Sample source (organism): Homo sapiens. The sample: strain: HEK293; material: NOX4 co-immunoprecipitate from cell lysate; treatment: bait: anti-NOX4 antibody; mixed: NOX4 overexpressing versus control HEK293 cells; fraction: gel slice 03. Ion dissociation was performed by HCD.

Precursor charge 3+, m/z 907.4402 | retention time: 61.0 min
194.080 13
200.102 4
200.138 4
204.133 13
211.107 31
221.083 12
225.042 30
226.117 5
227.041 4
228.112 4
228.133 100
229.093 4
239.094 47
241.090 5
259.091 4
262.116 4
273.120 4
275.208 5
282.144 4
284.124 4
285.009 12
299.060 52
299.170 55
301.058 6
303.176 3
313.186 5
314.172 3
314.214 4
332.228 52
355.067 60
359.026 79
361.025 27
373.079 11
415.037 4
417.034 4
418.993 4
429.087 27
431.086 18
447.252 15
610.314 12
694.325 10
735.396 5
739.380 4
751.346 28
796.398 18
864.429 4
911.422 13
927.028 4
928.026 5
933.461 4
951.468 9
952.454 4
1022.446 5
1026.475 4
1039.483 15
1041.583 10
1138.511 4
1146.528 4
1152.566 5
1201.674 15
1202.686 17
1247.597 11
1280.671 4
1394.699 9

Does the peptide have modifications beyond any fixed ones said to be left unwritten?
No, there is none to report.

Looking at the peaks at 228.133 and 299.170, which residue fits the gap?
Gap of 71.037 observed, consistent with residue mass 71.037 for alanine (A).

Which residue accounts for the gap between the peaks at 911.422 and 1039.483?
The distance between the peaks is 128.061, which fits the residue mass of glutamine (Q), 128.059.

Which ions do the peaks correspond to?
| m/z | ion |
|---|---|
| 204.13 | y2 |
| 332.23 | y3 |
| 447.25 | y4 |
| 610.31 | y5 |
| 796.40 | y6 |
| 911.42 | y7 |
| 1039.48 | y8 |
| 1152.57 | y9 |
| 1280.67 | y10 |
| 1394.70 | y11 |
| 933.46 | y15^2 |
| 228.13 | b2 |
| 299.17 | b3 |
| 1022.45 | y8-NH3 |
| 1146.53 | y19-NH3^2 |
| 211.11 | b2-NH3 |
| 282.14 | b3-NH3 |
| 200.14 | a2 |
| 313.19 | int(QAL) |
| 314.17 | int(ALE) |

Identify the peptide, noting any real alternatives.
VQALEEANNDLENKIQDWYDKKG
Confidence in the match: almost certain

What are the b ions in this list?
b2 and b3.

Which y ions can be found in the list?
y2, y3, y4, y5, y6, y7, y8, y9, y10, y11 and y15.

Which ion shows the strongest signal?
Peak m/z 228.133 -> b2: the first 2 residues (VQ), charge 1+.

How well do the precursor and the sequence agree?
m/z (calc) = 907.4436; error = -3.7 ppm.